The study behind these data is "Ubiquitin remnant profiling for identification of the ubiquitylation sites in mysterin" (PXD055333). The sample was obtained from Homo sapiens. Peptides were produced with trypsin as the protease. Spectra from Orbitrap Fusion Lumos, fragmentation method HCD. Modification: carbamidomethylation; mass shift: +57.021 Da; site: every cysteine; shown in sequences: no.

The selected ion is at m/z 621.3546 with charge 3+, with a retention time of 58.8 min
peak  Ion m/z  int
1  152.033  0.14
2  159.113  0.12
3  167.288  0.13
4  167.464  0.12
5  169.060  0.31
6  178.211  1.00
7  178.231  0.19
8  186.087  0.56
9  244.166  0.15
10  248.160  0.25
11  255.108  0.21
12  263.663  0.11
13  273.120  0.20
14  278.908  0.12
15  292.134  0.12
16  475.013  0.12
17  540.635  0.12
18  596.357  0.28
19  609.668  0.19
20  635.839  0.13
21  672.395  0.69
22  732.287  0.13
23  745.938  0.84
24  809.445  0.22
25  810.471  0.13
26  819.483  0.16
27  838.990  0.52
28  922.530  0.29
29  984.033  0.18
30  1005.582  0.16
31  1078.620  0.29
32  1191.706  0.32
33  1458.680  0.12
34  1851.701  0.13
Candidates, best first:
#1 GQSVGK[+114.0429]LGVLHPDVITK 99%
Modified residues: a diglycine remnant of ubiquitin on K6
Theoretical neutral mass: 1861.0421 Da
Mass error: -0.1 ppm
Explained intensity: 58%
Bond coverage: 9 of 16
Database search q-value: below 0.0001
Species: Homo sapiens
Residues the ladder does not order: G1-Q2, G5-K6, G8-V9, P12-I15, T16-K17
Peak assignments: b2-NH3 = 169.060; b2 = 186.087; y2 = 248.160; b3-H2O = 255.108; b3 = 273.120; y11^2 = 596.357; b12-NH3^2 = 635.839; y6 = 672.395; y13^2 = 745.938; y7 = 809.445; y15^2 = 838.990; y8 = 922.530; y10 = 1078.620; y11 = 1191.706